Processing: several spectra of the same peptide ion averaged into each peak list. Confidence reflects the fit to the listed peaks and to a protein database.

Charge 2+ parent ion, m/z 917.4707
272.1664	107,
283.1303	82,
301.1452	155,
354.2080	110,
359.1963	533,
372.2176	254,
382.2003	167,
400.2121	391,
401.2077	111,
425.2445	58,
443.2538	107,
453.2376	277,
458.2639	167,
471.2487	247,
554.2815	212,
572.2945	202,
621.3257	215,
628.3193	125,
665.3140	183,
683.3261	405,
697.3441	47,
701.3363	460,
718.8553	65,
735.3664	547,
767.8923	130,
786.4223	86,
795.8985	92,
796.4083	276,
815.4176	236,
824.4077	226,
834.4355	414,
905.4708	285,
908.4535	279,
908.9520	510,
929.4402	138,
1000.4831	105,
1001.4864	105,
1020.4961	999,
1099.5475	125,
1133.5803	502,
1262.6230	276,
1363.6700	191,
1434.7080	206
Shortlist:
  SVGGVATEIN(deam)AVNYVSPR, probability 0.99
Elemental formula: C79H128N22O28
Theoretical neutral mass: 1832.9268 Da
Intensity explained: 88%
Bonds covered: 15 of 17
Source protein: Photosystem II CP43 reaction center protein (psbC, P48187)
Stretches of unproven order: S1-V2, P17-R18
Fragment matches:
272.1664	y2
301.1452	b4
359.1963	y3
372.2176	a5
382.2003	b5-H2O
400.2121	b5
443.2538	a6
453.2376	b6-H2O
458.2639	y4
471.2487	b6
554.2815	b7-H2O
572.2945	b7
621.3257	y5
683.3261	b8-H2O
701.3363	b8
735.3664	y6
795.8985	y15²⁺
796.4083	b9-H2O
824.4077	y16²⁺
834.4355	y7
905.4708	y8
908.4535	precursor-H2O²⁺
908.9520	precursor-NH3²⁺
929.4402	b10
1000.4831	b11
1001.4864	b11 iso1
1020.4961	y9
1099.5475	b12
1133.5803	y10
1262.6230	y11
1363.6700	y12
1434.7080	y13

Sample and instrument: The sample material stems from Zea mays. MS2 fragmentation method: CID.